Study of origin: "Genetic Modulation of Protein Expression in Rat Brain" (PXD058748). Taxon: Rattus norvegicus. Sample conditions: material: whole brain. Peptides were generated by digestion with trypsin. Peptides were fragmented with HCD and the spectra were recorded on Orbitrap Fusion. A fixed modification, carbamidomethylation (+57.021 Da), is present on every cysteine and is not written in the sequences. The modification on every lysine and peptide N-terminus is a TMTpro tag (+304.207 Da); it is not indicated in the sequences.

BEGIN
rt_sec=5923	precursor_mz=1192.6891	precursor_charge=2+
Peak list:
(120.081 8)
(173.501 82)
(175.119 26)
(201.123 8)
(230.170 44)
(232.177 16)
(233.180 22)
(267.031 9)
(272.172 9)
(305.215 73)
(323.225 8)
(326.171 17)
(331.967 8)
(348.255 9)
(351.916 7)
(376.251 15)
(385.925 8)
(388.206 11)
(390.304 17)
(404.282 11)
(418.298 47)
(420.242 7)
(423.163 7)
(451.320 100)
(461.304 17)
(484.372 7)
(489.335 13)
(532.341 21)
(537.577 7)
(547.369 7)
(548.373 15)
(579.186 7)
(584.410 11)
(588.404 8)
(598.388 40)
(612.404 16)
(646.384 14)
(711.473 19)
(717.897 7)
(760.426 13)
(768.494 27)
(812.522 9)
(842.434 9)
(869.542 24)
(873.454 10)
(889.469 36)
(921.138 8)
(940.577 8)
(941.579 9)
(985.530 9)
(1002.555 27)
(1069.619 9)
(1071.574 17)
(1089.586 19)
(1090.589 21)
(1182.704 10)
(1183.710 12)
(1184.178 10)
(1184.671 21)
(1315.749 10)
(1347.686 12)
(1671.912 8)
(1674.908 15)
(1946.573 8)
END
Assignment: LNNNEISILEATGLFK (confidence 0.99)
Molecular formula: C95[13C]14H180N22[15N]4O32 | Calculated mass: 2383.3608 Da | Bonds covered: 15 of 15 | Measured neutral mass: 2383.364 Da | Stretches of unproven order: none
Identified fragments: y1 (451.320), y2 (598.388), y3 (711.473), y4 (768.494), y5 (869.542), y6 (940.577), y7 (1069.619), y8 (1182.704), b1 (418.298), b2 (532.341), b3 (646.384), b4 (760.426), b5 (889.469), b6 (1002.555), b7 (1089.586), b9 (1315.749), b6-NH3 (985.530), b7-H2O (1071.574), a1 (390.304), parent-NH3^2 (1184.178), int(IS) (201.123), imm F (120.081), intact tag (305.215), y6 isotope (941.579), b7 isotope (1090.589), y8 isotope (1183.710), parent-NH3^2 isotope (1184.671)